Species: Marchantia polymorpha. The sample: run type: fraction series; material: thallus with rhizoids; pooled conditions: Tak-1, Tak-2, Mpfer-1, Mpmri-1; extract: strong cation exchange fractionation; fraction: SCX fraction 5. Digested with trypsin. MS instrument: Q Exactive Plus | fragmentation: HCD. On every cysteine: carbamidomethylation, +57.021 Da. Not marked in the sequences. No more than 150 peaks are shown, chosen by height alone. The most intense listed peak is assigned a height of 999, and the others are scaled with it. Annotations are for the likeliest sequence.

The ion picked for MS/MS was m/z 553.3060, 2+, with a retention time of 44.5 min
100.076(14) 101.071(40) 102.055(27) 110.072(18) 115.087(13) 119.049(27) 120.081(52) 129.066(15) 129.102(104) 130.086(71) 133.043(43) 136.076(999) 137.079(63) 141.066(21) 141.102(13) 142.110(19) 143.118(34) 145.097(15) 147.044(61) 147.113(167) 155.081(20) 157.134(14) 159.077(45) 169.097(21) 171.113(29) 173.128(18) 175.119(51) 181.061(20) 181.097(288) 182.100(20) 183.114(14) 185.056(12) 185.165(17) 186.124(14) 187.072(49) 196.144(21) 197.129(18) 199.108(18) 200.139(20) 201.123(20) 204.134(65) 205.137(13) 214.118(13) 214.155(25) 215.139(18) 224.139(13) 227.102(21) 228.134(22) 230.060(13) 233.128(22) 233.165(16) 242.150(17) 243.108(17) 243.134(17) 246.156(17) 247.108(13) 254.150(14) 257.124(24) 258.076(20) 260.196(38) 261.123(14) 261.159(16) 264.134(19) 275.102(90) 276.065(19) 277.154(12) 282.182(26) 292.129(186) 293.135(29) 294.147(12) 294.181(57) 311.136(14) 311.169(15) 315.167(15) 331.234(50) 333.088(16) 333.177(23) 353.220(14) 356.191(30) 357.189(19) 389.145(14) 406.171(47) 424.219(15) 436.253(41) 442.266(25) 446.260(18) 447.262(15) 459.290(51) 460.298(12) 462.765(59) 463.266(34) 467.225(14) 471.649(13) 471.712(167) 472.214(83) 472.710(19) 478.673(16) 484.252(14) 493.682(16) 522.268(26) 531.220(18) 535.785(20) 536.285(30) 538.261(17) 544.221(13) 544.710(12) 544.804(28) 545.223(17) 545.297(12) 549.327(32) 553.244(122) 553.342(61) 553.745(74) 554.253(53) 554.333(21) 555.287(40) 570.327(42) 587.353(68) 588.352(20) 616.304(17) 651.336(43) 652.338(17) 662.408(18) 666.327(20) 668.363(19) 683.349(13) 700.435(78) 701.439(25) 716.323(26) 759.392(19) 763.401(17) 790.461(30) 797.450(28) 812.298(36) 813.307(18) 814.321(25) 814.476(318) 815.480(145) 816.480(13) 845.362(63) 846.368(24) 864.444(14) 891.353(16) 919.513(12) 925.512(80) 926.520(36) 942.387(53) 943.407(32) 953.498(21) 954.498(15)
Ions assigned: 147.113 is y1 +K; 260.196 is y2 +L; 331.234 is y3 +A; 459.290 is y4 +Q; 587.353 is y5 +Q; 294.181 is y5^2; 700.435 is y6 +L; 814.476 is y7 +N; 292.129 is b2 +YQ; 406.171 is b3 +N; 129.102 is y1-18; 130.086 is y1-17; 442.266 is y4-17; 570.327 is y5-17; 797.450 is y7-17; 925.512 is y8-17; 275.102 is b2-17; 389.145 is b3-17; 264.134 is a2; 200.139 is NL-28 internal; 214.155 is LQ-28 internal; 228.134 is NL internal; 242.150 is LQ internal; 243.108 is QN internal; 257.124 is QQ internal; 356.191 is QNL internal; 484.252 is QNLQ internal; 101.071 is immonium Q; 136.076 is immonium Y; 137.079 is immonium Y M+1; 293.135 is b2 M+1; 588.352 is y5 M+1; 701.439 is y6 M+1; 815.480 is y7 M+1; 816.480 is y7 M+2; 926.520 is y8-17 M+1
Best candidate: YQNLQQALK
Match confidence: confident, 99%
Modifications: none